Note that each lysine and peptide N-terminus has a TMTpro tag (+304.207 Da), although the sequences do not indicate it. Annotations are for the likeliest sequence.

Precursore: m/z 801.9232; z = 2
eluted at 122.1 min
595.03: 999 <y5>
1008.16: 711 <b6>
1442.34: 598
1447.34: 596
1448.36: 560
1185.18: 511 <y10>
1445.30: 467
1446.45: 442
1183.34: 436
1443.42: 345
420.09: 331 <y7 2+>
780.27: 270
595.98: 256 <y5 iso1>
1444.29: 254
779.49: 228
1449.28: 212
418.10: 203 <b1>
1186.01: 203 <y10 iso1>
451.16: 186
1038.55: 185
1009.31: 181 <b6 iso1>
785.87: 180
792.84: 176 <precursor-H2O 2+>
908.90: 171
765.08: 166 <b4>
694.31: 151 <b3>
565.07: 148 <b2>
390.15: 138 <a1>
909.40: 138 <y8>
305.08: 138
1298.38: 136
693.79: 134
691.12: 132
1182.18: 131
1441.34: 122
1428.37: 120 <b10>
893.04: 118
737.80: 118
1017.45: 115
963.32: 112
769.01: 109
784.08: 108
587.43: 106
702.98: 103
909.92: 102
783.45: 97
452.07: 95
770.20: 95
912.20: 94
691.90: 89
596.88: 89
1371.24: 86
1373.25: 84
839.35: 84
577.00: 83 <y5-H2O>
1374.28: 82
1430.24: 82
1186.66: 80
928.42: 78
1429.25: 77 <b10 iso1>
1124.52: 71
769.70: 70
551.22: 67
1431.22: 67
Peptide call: LFEAQDTTAFR (very strong, 99%)
Theoretical neutral mass: 1601.8374 Da | Precursor mass error: -3.5 ppm | Measured neutral mass: 1601.832 Da

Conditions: The material is from Bacillus phage SPO1. Infected lysate plus ligand (200 µM) heated 48–58 °C; soluble fraction reduced, alkylated, precipitated, trypsin/LysC digested, TMTpro 16-plex labelled, pooled, high-pH fractionated (6); Orbitrap Eclipse with FAIMS, 180-min nanoLC, SPS-MS3 quantification. Conditions of this sample: material: phage-infected cell lysate; extract: soluble protein after heat treatment (PISA); multiplexed conditions: buffer control, 3′3′-cGAMP 200 µM, 3′3′-cGG 200 µM; heat gradient 48–58 °C. Peptides were produced with trypsin as the protease. Instrument: Orbitrap Eclipse, CID. Fragment masses are of low resolution, good to about 0.5 m/z.